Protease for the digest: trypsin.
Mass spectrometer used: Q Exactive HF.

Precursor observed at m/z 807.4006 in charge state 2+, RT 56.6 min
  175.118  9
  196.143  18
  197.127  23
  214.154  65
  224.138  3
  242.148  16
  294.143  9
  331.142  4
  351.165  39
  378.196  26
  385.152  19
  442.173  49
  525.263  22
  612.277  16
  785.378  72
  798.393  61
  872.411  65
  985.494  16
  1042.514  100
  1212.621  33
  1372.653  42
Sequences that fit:
1) QIC(+57.02)GLGLSPYFSGSK	0.99
Precursor error: -3.3 ppm
Intensity explained: 86%
Backbone bonds with an ion: 8 of 14
Observed mass: 1612.787 Da
Explained peaks: 1042.514 y_10 | 785.378 y_7 | 214.154 a_2 | 872.411 y_8 | 798.393 precursor-H2O++ | 442.173 b_4-NH3 | 1372.653 y_13 | 1212.621 y_12 | 378.196 y_4 | 525.263 y_5 | 385.152 b_3-NH3 | 985.494 y_9 | 242.148 b_2 | 612.277 b_6-NH3 | 331.142 internal IC(+57.02)G | 224.138 b_2-H2O